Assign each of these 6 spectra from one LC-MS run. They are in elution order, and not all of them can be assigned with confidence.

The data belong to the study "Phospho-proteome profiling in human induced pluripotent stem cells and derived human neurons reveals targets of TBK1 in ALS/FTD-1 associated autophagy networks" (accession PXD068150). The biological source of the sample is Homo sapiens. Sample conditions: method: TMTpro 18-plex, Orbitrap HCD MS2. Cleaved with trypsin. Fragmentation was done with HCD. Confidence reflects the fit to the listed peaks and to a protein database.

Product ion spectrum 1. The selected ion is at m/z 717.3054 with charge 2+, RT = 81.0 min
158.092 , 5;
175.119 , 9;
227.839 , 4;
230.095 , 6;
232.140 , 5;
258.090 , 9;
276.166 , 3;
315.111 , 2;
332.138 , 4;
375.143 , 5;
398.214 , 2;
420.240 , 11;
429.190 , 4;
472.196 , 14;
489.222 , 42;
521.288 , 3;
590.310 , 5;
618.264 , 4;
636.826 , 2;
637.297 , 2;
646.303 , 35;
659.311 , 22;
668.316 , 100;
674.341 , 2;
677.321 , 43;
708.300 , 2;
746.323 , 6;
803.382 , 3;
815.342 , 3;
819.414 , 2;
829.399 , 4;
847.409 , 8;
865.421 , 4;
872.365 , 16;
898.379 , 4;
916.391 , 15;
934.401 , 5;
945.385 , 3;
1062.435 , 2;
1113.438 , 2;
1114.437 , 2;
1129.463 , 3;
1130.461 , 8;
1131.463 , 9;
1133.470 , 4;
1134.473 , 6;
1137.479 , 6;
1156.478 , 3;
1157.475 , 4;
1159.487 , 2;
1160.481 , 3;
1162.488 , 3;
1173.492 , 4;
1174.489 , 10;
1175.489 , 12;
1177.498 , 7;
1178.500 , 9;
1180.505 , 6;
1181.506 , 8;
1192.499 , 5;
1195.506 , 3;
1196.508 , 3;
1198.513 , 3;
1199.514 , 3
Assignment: [TMTpro]-DTS[Phospho]QEPC[Carbamidomethyl]GR (confident)
Backbone bonds with an ion: 7 of 8
Protein: Ankyrin-3 (ANK3, Q12955)
Location: 1403-1411
Interpreted peaks:
| m/z | ion |
|---|---|
| 158.092 | y1-NH3 |
| 175.119 | y1 |
| 230.095 | PC[Carbamidomethyl]-CO internal |
| 232.140 | y2 |
| 258.090 | PC[Carbamidomethyl] internal |
| 315.111 | PC[Carbamidomethyl]G internal |
| 375.143 | y3-NH3 |
| 420.240 | b1 |
| 472.196 | y4-NH3 |
| 489.222 | y4 |
| 521.288 | b2 |
| 590.310 | b3-H3PO4 |
| 618.264 | y5 |
| 668.316 | precursor-H3PO4^2 |
| 708.300 | precursor-H2O^2 |
| 746.323 | y6 |
| 815.342 | y7-H3PO4 |
| 847.409 | b5-H3PO4 |
| 916.391 | y8-H3PO4 |
| 945.385 | b5 |

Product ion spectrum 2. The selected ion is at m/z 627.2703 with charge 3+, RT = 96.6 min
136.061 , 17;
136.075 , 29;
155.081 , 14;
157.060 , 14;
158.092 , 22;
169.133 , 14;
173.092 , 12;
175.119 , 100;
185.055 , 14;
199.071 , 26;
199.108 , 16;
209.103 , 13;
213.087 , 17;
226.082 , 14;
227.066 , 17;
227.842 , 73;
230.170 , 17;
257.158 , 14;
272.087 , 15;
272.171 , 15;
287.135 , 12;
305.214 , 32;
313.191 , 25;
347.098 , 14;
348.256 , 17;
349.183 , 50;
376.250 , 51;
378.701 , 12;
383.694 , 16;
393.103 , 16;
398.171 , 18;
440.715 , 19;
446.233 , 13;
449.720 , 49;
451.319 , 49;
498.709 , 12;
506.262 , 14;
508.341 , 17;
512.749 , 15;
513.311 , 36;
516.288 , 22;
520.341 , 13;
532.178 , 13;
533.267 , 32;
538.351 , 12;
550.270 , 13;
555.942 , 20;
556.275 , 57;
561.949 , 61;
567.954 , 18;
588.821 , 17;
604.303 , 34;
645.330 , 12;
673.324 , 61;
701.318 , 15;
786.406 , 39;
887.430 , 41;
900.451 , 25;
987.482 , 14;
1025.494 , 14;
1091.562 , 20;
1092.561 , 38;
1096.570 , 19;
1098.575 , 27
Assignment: [TMTpro]-AHS[Phospho]DSNLS[Phospho]ASAAER (confident)
Backbone bonds with an ion: 8 of 13
Protein: Protein FAM199X (FAM199X, Q6PEV8)
Location: 314-327
Interpreted peaks:
| m/z | ion |
|---|---|
| 158.092 | y1-NH3 |
| 175.119 | y1 |
| 257.158 | b2^2 |
| 287.135 | y2-NH3 |
| 305.214 | tag ion |
| 348.256 | a1 |
| 349.183 | b4-H3PO4^2 |
| 376.250 | b1 |
| 398.171 | b4^2 |
| 446.233 | y4 |
| 449.720 | b6-H3PO4^2 |
| 498.709 | b6^2 |
| 506.262 | b7-H3PO4^2 |
| 513.311 | b2 |
| 533.267 | y5 |
| 604.303 | y6 |
| 673.324 | y7-H3PO4 |
| 786.406 | y8-H3PO4 |
| 900.451 | y9-H3PO4 |
| 987.482 | y10-H3PO4 |

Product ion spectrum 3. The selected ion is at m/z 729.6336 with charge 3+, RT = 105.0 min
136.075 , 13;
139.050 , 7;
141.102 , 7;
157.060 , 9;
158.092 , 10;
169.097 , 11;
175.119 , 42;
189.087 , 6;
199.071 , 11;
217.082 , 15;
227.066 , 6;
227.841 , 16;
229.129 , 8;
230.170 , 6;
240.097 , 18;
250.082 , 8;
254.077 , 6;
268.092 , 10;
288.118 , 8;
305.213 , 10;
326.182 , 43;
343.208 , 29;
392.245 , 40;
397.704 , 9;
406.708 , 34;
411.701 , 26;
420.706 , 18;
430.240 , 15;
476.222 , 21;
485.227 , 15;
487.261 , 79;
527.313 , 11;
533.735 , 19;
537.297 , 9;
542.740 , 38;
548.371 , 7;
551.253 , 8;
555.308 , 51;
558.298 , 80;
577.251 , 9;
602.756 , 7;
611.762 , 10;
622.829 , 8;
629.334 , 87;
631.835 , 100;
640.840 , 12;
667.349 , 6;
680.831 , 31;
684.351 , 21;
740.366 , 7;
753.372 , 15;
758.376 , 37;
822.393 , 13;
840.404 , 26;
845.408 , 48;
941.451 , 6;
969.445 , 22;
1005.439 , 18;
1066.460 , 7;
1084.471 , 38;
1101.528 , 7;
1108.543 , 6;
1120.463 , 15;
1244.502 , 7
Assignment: [TMTpro]-SYES[Phospho]SEDC[Carbamidomethyl]SEAAGSPAR (likely); or [TMTpro]-SYESS[Phospho]EDC[Carbamidomethyl]SEAAGSPAR (unlikely)
The doubt is over which residue is modified.
Protein: RNA demethylase ALKBH5 (ALKBH5, Q6P6C2)
Location: 371-387
Interpreted peaks, assuming the first:
| m/z | ion |
|---|---|
| 136.075 | Imm-Y |
| 141.102 | PA-CO internal |
| 158.092 | y1-NH3 |
| 169.097 | PA internal |
| 175.119 | y1 |
| 189.087 | SE-CO internal |
| 199.071 | SE-H2O internal |
| 217.082 | SE internal |
| 229.129 | y2-NH3 |
| 288.118 | SEA internal |
| 305.213 | tag ion |
| 326.182 | y3-NH3 |
| 343.208 | y3 |
| 392.245 | b1 |
| 430.240 | y4 |
| 487.261 | y5 |
| 527.313 | a2 |
| 537.297 | b2-H2O |
| 555.308 | b2 |
| 558.298 | y6 |
| 629.334 | y7 |
| 684.351 | b3 |
| 740.366 | y8-H2O |
| 753.372 | b4-H3PO4 |
| 758.376 | y8 |
| 840.404 | b5-H3PO4 |
| 845.408 | y9 |
| 969.445 | b6-H3PO4 |
| 1005.439 | y10 |
| 1084.471 | b7-H3PO4 |
| 1120.463 | y11 |
| 1244.502 | b8-H3PO4 |

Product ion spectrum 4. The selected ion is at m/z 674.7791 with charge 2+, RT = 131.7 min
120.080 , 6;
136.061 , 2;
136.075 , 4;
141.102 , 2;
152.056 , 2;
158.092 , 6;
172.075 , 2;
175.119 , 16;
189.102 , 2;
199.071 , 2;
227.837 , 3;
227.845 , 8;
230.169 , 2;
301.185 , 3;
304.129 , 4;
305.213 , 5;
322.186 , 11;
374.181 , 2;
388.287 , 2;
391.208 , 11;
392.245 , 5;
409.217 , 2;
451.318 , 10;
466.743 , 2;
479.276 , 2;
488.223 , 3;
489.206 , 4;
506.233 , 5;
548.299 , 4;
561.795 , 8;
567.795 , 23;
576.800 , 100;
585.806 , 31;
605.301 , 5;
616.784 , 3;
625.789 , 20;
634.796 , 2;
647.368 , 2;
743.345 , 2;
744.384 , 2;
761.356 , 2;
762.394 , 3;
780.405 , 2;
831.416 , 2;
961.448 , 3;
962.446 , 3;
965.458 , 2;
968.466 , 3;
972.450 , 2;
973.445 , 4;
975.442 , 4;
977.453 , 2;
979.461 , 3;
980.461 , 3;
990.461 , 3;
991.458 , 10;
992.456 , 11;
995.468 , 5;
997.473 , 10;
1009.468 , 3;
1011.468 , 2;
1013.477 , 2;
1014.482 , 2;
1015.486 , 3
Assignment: [TMTpro]-SSS[Phospho]VDS[Phospho]FR (probable)
Backbone bonds with an ion: 4 of 7
Protein: Centrosomal protein CCDC61 (CCDC61, Q9Y6R9)
Location: 408-415
Interpreted peaks:
| m/z | ion |
|---|---|
| 120.080 | Imm-F |
| 158.092 | y1-NH3 |
| 175.119 | y1 |
| 305.213 | tag ion |
| 322.186 | y2 |
| 391.208 | y3-H3PO4 |
| 392.245 | b1 |
| 479.276 | b2 |
| 506.233 | y4-H3PO4 |
| 548.299 | b3-H3PO4 |
| 605.301 | y5-H3PO4 |
| 625.789 | precursor-H3PO4^2 |
| 647.368 | b4-H3PO4 |
| 762.394 | b5-H3PO4 |

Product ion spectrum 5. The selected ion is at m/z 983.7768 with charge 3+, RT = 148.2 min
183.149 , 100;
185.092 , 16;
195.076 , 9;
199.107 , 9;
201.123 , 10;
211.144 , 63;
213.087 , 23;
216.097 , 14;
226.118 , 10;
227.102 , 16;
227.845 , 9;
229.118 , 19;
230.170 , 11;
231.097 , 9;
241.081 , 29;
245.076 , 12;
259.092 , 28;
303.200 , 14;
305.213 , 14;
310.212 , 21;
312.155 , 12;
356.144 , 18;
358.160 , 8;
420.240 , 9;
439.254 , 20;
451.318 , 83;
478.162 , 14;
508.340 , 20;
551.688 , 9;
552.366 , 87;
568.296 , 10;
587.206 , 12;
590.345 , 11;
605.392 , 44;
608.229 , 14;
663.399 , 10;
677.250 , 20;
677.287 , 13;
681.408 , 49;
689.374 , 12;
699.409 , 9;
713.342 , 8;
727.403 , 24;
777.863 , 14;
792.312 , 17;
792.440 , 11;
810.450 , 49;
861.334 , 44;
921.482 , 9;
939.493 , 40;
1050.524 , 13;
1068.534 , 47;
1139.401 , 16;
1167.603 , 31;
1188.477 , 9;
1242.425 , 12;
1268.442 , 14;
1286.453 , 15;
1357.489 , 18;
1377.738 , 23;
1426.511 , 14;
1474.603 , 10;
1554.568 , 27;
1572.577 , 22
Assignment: [Acetyl]-AAPEEHDS[Phospho]PTEASQPIVEEEETK[TMTpro] (confident)
Backbone bonds with an ion: 13 of 22
Protein: Probable ATP-dependent RNA helicase DDX47 (DDX47, Q9H0S4)
Location: 2-24
Interpreted peaks:
| m/z | ion |
|---|---|
| 183.149 | PI-CO internal |
| 185.092 | b2 |
| 199.107 | PT internal |
| 201.123 | VE-CO internal |
| 211.144 | PI internal |
| 213.087 | TE-H2O internal |
| 216.097 | SQ internal |
| 226.118 | QP internal |
| 227.102 | PE internal |
| 229.118 | VE internal |
| 231.097 | TE internal |
| 241.081 | EE-H2O internal |
| 259.092 | EE internal |
| 305.213 | tag ion |
| 310.212 | PIV internal |
| 356.144 | PEE internal |
| 358.160 | VEE internal |
| 439.254 | PIVE internal |
| 451.318 | y1 |
| 552.366 | y2 |
| 568.296 | PIVEE internal |
| 608.229 | PEEHD internal |
| 663.399 | y3-H2O |
| 677.287 | b6 |
| 681.408 | y3 |
| 689.374 | y9^2 |
| 792.312 | b7 |
| 792.440 | y4-H2O |
| 810.450 | y4 |
| 861.334 | b8-H3PO4 |
| 921.482 | y5-H2O |
| 939.493 | y5 |
| 1050.524 | y6-H2O |
| 1068.534 | y6 |
| 1139.401 | b10-H2O |
| 1167.603 | y7 |
| 1188.477 | b11-H3PO4 |
| 1268.442 | b11-H2O |
| 1286.453 | b11 |
| 1357.489 | b12 |
| 1377.738 | y9 |
| 1426.511 | b13-H2O |
| 1474.603 | b14-H3PO4 |
| 1554.568 | b14-H2O |
| 1572.577 | b14 |

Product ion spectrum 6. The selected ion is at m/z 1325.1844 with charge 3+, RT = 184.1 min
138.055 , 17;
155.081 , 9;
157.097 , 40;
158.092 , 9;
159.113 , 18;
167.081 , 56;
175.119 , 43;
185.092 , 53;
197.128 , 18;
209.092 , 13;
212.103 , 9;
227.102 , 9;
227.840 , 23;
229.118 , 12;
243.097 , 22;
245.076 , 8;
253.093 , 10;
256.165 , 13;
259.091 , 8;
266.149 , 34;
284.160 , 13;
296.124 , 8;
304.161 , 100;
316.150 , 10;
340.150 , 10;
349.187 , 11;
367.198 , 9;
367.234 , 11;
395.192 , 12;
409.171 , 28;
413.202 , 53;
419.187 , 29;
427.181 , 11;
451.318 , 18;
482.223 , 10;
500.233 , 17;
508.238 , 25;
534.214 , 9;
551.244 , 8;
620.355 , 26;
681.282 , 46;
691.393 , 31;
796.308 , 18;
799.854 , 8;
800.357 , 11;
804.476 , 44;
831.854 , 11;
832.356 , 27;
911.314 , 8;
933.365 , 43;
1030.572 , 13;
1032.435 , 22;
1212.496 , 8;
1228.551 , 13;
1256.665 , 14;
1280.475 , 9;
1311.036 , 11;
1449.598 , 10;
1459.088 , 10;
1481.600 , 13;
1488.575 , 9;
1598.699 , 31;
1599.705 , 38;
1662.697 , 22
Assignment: [Acetyl]-AEPSVESSS[Phospho]PGGSATSDDHEFDPSADM[Oxidation]LVHDFDDER (unlikely); or [Acetyl]-AEPSVESSSPGGS[Phospho]ATSDDHEFDPSADM[Oxidation]LVHDFDDER (unlikely); or [Acetyl]-AEPSVESSSPGGSATS[Phospho]DDHEFDPSADM[Oxidation]LVHDFDDER (unlikely); or [Acetyl]-AEPSVESS[Phospho]SPGGSATSDDHEFDPSADM[Oxidation]LVHDFDDER (unlikely)
The doubt is over which residue is modified.
Interpreted peaks, assuming the first:
| m/z | ion |
|---|---|
| 158.092 | y1-NH3 |
| 175.119 | y1 |
| 212.103 | PGG internal |
| 243.097 | b2 |
| 266.149 | PSV-H2O internal |
| 284.160 | PSV internal |
| 304.161 | y2 |
| 316.150 | SVE internal |
| 340.150 | b3 |
| 409.171 | b4-H2O |
| 413.202 | EPSV internal |
| 419.187 | y3 |
| 427.181 | b4 |
| 500.233 | PSVES internal |
| 508.238 | b5-H2O |
| 534.214 | y4 |
| 681.282 | y5 |
| 796.308 | y6 |
| 799.854 | y14-CH4SO^2 |
| 800.357 | y14-CH4SO^2 iso1 |
| 831.854 | y14^2 |
| 933.365 | y7 |
| 1032.435 | y8 |
| 1228.551 | y10-CH4SO |
| 1598.699 | y14-CH4SO |
| 1599.705 | y14-CH4SO iso1 |
| 1662.697 | y14 |